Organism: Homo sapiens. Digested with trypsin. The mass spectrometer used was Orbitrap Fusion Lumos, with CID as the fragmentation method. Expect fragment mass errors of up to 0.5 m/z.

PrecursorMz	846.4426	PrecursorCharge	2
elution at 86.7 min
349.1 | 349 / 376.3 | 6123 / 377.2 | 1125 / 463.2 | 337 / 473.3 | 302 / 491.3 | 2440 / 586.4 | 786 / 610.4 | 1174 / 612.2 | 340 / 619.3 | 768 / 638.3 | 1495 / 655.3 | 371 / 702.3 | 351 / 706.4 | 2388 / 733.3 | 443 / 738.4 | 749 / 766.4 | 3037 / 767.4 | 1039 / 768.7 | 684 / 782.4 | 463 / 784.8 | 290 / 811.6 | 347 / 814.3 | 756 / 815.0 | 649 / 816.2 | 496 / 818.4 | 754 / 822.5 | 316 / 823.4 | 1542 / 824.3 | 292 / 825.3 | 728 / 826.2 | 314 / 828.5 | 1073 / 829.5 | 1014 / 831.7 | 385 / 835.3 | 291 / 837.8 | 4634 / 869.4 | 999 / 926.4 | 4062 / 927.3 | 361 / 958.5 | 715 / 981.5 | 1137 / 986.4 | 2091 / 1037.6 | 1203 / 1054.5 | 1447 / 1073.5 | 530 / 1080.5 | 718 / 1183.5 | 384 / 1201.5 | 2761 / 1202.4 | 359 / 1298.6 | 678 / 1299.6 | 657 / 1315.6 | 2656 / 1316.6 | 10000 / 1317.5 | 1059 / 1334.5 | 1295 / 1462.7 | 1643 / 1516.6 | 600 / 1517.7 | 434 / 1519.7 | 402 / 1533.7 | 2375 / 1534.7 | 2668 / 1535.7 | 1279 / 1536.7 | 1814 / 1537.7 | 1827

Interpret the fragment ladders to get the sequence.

The neutral mass calculated from the precursor m/z 846.4426 and charge 2+ is 1690.871 Da.

Stepping through the y ions from the C-terminus, beginning from water plus a proton (19.018):
y1 376.3: +357.3 = K(+229.16)
y3 619.3: +243.0 = a gap that could be D + Q, or E + N, or G + W, or R + S
y4 706.4: +87.1 = S
y5 869.4: +163.0 = Y
y6 926.4: +57.0 = G
y7 1054.5: +128.1 = Q
y9 1315.6: +261.1 = a gap that could be C(+57.02) + T, or F + N, or M(+15.99) + N
Whole peptide (MH+) minus the last y ion: 376.3 = F with the terminal +229.16

For the b series, read from the N-terminus and start from a proton (1.007):
b1 377.2: +376.2 = F with the terminal +229.16
b3 638.3: +261.1 = a gap that could be C(+57.02) + T, or F + N, or M(+15.99) + N
b4 766.4: +128.1 = Q
b5 823.4: +57.0 = G
b6 986.4: +163.0 = Y
b7 1073.5: +87.1 = S
b9 1316.6: +243.1 = a gap that could be D + Q, or E + N, or G + W, or R + S
Gap between the last b ion and the whole peptide (MH+, less water): 357.3 = K(+229.16)

That gives [TMT6plex]-F[gap 261.1]QGYS[gap 243.1]K[TMT6plex]; these steps do not settle the rest.

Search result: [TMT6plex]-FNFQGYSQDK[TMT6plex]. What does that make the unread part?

261.1 = NF (calculated 261.111)
243.1 = QD (calculated 243.086)
The peptide's calculated mass is 1690.872 Da.

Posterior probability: 0.99
Ion assignments:
ion	m/z
y1	376.3
y3	619.3
y4	706.4
y5	869.4
y6	926.4
y7	1054.5
y9	1315.6
b1	377.2
b3	638.3
b4	766.4
b5	823.4
b6	986.4
b7	1073.5
b9	1316.6
y7-17	1037.6
a1	349.1
a2	463.2
a3	610.4
a4	738.4
a6	958.5
y2 or b2	491.3
y8 or b8	1201.5
prec-18^2	837.8
b4+i	767.4
b5+i	824.3
y6+i	927.3
b9+i	1317.5